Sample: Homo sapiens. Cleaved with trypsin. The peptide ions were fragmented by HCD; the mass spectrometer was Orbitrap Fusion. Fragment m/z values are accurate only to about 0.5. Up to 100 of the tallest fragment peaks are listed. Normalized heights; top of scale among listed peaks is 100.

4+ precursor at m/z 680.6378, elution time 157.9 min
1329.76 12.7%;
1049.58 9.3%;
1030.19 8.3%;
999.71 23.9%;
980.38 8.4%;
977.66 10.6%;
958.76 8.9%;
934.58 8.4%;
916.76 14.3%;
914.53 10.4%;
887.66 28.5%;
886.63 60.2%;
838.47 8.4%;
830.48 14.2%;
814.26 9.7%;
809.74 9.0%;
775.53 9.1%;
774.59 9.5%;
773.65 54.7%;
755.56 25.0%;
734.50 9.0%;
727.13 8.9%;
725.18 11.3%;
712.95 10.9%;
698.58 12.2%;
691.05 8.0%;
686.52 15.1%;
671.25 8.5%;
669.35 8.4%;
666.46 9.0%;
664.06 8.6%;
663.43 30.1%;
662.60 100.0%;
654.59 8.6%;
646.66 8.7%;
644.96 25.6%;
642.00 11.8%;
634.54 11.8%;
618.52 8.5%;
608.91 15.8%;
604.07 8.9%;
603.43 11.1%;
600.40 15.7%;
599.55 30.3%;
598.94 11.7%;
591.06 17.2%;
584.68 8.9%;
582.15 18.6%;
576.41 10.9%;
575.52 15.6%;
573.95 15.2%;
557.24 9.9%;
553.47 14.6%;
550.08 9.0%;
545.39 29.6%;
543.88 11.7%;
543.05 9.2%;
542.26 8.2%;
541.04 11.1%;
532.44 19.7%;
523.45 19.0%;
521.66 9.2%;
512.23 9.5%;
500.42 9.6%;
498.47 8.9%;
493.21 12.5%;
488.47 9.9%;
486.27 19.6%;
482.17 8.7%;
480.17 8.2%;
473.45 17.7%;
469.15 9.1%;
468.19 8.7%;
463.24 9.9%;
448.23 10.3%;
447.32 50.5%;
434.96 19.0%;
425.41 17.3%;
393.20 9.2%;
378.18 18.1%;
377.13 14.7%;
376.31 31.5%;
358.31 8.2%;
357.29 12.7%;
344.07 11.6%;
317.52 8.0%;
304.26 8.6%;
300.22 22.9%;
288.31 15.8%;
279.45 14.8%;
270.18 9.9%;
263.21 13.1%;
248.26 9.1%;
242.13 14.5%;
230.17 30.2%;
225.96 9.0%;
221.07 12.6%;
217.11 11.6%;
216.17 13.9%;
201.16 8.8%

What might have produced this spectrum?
{"(+229.16)-QQLSSLITDLQSSISNLSQAK(+229.16)": 0.99}

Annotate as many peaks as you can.
y1 +K(+229.16) 376.31
y2 +A 447.32
y3 +Q 575.52
y4 +S 662.60
b2 +(+229.16)-QQ 486.27
b3 +L 599.55
b4 +S 686.52
b5 +S 773.65
b6 +L 886.63
b7 +I 999.71
b5-H2O 755.56
y2 iso1 448.23
b3 iso1 600.40
y4 iso1 663.43
b5 iso1 774.59
b6 iso1 887.66

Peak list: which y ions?
y1, y2, y3 and y4.